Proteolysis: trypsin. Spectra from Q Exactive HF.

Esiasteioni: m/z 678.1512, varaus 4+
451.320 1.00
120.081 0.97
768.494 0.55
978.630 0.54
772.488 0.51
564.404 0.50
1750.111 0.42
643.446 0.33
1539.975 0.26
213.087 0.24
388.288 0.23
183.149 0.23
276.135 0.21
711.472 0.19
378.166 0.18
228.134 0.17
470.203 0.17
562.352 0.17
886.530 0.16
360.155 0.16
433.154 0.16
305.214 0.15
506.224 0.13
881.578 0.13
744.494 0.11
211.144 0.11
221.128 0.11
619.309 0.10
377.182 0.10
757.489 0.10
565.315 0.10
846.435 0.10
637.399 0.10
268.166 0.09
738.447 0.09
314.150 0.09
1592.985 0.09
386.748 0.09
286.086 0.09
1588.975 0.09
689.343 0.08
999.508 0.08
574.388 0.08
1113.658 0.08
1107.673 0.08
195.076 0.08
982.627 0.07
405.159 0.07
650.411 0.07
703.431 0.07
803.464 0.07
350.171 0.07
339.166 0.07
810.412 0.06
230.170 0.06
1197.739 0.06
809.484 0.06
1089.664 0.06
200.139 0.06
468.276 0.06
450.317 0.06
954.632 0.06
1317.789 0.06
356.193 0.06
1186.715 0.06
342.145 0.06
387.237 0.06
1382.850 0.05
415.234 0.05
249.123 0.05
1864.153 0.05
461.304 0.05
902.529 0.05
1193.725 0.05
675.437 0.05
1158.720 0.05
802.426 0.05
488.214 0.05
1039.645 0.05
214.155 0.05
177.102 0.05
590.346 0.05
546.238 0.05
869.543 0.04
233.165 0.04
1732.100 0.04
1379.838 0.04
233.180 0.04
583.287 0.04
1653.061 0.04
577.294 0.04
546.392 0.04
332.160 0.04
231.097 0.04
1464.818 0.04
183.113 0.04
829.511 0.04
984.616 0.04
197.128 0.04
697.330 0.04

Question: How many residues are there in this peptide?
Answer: 18 residues in total.

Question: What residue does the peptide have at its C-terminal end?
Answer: Residue: lysine (K).

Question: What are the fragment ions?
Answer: 451.320 -> y1, 564.404 -> y2, 711.472 -> y3, 768.494 -> y4, 881.578 -> y5, 978.630 -> y6, 1107.673 -> y7, 1539.975 -> y8, 1653.061 -> y9, 1750.111 -> y10, 1864.153 -> y11, 231.097 -> b2, 378.166 -> b3, 506.224 -> b4, 619.309 -> b5, 846.435 -> b7, 546.392 -> y2-18, 1089.664 -> y7-18, 1732.100 -> y10-18, 213.087 -> b2-18, 360.155 -> b3-18, 488.214 -> b4-18, 350.171 -> a3, 183.149 -> PL-28 internal, 200.139 -> IN-28 internal, 211.144 -> PL internal, 221.128 -> TF-28 internal, 228.134 -> IN internal, 249.123 -> TF internal, 268.166 -> PLG internal, 276.135 -> FQ internal, 356.193 -> QIN internal, 377.182 -> TFQ internal, 415.234 -> PLGF internal, 562.352 -> K[+304.2071]E internal, 643.446 -> PLK[+304.2071] internal, 675.437 -> LK[+304.2071]E internal, 757.489 -> NPLK[+304.2071] internal, 772.488 -> PLK[+304.2071]E internal, 869.543 -> PLK[+304.2071]EP internal, 982.627 -> PLK[+304.2071]EPL internal, 120.081 -> immonium F, 305.214 -> tag ion

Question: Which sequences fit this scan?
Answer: [+42.0106]-STFQINLNPLK[+304.2071]EPLGFIK[+304.2071], 0.99

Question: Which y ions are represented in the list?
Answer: y1, y2, y3, y4, y5, y6, y7, y8, y9, y10 and y11.